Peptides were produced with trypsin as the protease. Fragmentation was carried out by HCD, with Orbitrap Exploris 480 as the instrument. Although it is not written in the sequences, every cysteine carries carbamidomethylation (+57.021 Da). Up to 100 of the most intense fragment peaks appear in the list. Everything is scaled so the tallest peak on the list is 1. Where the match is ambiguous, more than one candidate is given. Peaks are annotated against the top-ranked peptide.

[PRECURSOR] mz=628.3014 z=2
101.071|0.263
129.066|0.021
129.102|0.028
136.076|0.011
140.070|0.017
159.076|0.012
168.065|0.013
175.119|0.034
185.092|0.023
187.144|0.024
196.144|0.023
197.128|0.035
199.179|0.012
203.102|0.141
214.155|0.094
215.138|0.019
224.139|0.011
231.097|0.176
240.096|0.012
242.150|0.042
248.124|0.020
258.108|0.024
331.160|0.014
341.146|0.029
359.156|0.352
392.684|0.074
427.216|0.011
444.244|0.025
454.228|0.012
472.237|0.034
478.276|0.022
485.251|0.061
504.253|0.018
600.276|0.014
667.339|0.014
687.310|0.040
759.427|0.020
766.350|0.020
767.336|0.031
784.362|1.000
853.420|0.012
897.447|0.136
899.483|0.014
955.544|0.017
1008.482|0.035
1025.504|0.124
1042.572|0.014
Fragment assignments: 175.119 = y_1 | 485.251 = y_3 | 600.276 = y_4 | 687.310 = y_5 | 784.362 = y_6 | 392.684 = y_6 2+ | 897.447 = y_7 | 1025.504 = y_8 | 231.097 = b_2 | 359.156 = b_3 | 472.237 = b_4 | 766.350 = y_6-H2O | 767.336 = y_6-NH3 | 1008.482 = y_8-NH3 | 504.253 = y_8-H2O 2+ | 341.146 = b_3-H2O | 454.228 = b_4-H2O | 203.102 = a_2 | 331.160 = a_3 | 444.244 = a_4 | 185.092 = int. PS | 214.155 = int. QI-CO | 240.096 = int. EQ-H2O | 242.150 = int. QI | 258.108 = int. EQ | 101.071 = immonium Q | 136.076 = immonium Y
Best match: TEQIPSDFYR, very strong, 99%
Calculated mass: 1254.5881 Da | Precursor error: +0.1 ppm | Cleavages seen: 7 of 9 | Precursor neutral mass: 1254.588 Da | Stretches of unproven order: T1-E2, F8-Y9